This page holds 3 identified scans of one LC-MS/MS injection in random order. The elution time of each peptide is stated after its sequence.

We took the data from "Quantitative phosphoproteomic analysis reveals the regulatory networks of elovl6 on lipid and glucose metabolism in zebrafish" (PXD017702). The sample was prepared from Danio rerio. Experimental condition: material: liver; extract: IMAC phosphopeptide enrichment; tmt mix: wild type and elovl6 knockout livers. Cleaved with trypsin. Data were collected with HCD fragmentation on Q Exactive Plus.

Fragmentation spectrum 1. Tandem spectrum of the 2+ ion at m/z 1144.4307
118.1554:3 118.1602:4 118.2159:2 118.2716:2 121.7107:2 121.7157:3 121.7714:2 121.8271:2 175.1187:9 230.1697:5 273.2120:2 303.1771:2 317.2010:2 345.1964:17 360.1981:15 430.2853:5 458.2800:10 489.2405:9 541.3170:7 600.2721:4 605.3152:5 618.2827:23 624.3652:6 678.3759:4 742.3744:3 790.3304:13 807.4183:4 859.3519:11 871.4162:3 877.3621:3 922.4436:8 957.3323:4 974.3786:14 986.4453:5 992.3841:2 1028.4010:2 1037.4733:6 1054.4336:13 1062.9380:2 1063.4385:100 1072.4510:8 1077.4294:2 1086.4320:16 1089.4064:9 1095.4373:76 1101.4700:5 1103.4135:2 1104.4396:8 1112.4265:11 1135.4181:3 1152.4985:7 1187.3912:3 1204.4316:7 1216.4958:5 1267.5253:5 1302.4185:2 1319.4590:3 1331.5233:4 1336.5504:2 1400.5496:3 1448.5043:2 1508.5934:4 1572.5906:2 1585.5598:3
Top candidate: [+229.1629]-DLM[+15.9949]HEDDDDS[+79.9663]GDEEGQR - secure
Assignments: {"175.1187": "y1 +R", "303.1771": "y2 +Q", "360.1981": "y3 +G", "489.2405": "y4 +E", "618.2827": "y5 +E", "790.3304": "y7 +GD", "957.3323": "y8 +S[+79.9663]", "1187.3912": "y10 +DD", "1302.4185": "y11 +D", "345.1964": "b1 +[+229.1629]-D", "458.2800": "b2 +L", "605.3152": "b3 +M[+15.9949]", "742.3744": "b4 +H", "871.4162": "b5 +E", "986.4453": "b6 +D", "1101.4700": "b7 +D", "1216.4958": "b8 +D", "1331.5233": "b9 +D", "600.2721": "y5-H2O", "859.3519": "y8-H3PO4", "974.3786": "y9-H3PO4", "1089.4064": "y10-H3PO4", "1204.4316": "y11-H3PO4", "1319.4590": "y12-H3PO4", "1448.5043": "y13-H3PO4", "1585.5598": "y14-H3PO4", "541.3170": "b3-CH4SO", "678.3759": "b4-CH4SO", "807.4183": "b5-CH4SO", "922.4436": "b6-CH4SO", "1037.4733": "b7-CH4SO", "1152.4985": "b8-CH4SO", "1267.5253": "b9-CH4SO", "1400.5496": "b10-H3PO4", "1572.5906": "b12-H3PO4", "317.2010": "a1", "430.2853": "a2", "1095.4373": "p-H3PO4²⁺", "1112.4265": "p-CH4SO²⁺", "1135.4181": "p-H2O²⁺", "230.1697": "intact tag"}
tR = 15.5 min

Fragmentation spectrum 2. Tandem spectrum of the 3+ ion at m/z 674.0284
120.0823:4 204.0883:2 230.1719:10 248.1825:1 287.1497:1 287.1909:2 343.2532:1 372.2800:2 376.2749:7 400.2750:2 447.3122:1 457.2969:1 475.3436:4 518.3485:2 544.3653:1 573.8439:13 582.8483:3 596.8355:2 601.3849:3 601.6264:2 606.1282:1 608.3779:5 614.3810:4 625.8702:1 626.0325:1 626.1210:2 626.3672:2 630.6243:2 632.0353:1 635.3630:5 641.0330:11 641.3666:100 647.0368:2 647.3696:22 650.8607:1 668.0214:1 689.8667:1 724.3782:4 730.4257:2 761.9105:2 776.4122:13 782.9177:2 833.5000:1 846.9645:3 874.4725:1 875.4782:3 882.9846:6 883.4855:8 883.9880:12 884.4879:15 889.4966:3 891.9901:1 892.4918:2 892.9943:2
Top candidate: [+229.1629]-GIGFGDIFREGS[+79.9663]VK[+229.1629] - secure
Assignments: {"376.2749": "y1 +K[+229.1629]", "475.3436": "y2 +V", "287.1909": "b1 +[+229.1629]-G", "400.2750": "b2 +I", "457.2969": "b3 +G", "776.4122": "b6 +FGD", "889.4966": "b7 +I", "596.8355": "b9²⁺ +FR", "689.8667": "b11²⁺ +EG", "544.3653": "y3-H3PO4", "601.3849": "y4-H3PO4", "730.4257": "y5-H3PO4", "573.8439": "y8-H3PO4²⁺", "761.9105": "y12-H3PO4²⁺", "724.3782": "b12-H3PO4²⁺", "372.2800": "a2", "641.3666": "p-H3PO4³⁺", "668.0214": "p-H2O³⁺", "120.0823": "immonium F", "230.1719": "intact tag"}
tR = 46.3 min

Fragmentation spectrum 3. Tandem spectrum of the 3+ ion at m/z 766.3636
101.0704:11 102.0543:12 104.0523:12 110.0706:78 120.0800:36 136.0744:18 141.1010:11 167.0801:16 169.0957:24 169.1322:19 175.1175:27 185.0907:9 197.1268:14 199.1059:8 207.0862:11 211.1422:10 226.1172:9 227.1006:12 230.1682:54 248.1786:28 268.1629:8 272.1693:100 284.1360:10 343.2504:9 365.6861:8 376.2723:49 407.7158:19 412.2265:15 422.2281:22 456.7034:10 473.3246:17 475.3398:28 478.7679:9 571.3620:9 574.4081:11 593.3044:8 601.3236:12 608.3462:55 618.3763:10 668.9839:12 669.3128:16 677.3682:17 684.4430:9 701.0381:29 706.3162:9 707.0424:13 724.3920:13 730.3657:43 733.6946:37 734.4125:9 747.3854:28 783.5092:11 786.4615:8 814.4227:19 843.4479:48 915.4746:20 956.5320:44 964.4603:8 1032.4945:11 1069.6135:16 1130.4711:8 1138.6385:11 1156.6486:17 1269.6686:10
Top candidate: [+229.1629]-GWQELLLSMHS[+79.9663]PVAS[+79.9663]PR - secure
Assignments: {"175.1175": "y1 +R", "272.1693": "y2 +P", "706.3162": "y6", "601.3236": "b3 +[+229.1629]-GWQ", "730.3657": "b4 +E", "843.4479": "b5 +L", "956.5320": "b6 +L", "1069.6135": "b7 +L", "1156.6486": "b8 +S", "412.2265": "y4-H3PO4", "608.3462": "y6-H3PO4", "456.7034": "y8-H3PO4²⁺", "1130.4711": "y10-H3PO4", "1138.6385": "b8-H2O", "1269.6686": "b9-H2O", "747.3854": "b11-H3PO4²⁺", "964.4603": "b15-H3PO4²⁺", "733.6946": "p-H3PO4³⁺", "169.1322": "internal PV-CO", "197.1268": "internal PV", "268.1629": "internal PVA", "101.0704": "immonium Q", "102.0543": "immonium E", "104.0523": "immonium M", "110.0706": "immonium H", "230.1682": "intact tag"}
tR = 51.5 min